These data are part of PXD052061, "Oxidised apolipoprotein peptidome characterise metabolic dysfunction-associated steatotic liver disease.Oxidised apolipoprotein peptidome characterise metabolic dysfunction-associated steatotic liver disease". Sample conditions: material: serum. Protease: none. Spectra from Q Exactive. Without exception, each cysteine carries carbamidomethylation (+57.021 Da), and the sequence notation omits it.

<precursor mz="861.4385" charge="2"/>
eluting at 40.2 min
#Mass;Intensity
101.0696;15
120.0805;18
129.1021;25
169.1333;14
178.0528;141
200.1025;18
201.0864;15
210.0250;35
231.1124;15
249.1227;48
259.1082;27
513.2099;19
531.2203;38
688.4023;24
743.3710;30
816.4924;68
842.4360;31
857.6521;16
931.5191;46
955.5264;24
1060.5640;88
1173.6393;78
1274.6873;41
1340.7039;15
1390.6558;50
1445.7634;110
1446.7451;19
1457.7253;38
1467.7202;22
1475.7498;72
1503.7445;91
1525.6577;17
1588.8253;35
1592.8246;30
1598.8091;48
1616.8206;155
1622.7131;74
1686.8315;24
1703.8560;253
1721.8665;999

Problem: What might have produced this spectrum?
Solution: EFGNTLEDKARELIS
Posterior probability: 0.99
Other contenders: none close

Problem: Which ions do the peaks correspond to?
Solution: 120.08 imm(F), 249.12 a2, 259.11 b2-H2O, 531.22 b5-H2O, 688.40 y6, 743.37 b13-H2O^2, 816.49 y7, 931.52 y8, 1060.56 y9, 1173.64 y10, 1274.69 y11, 1390.66 b12, 1445.76 y13, 1475.75 a13, 1503.74 b13, 1588.83 a14, 1592.82 y14, 1598.81 b14-H2O, 1616.82 b14, 1721.87 parent

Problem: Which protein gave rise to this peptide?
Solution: Apolipoprotein C-I (APOC1, P02654), residues 39 to 53.

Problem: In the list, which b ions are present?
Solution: b12, b13 and b14.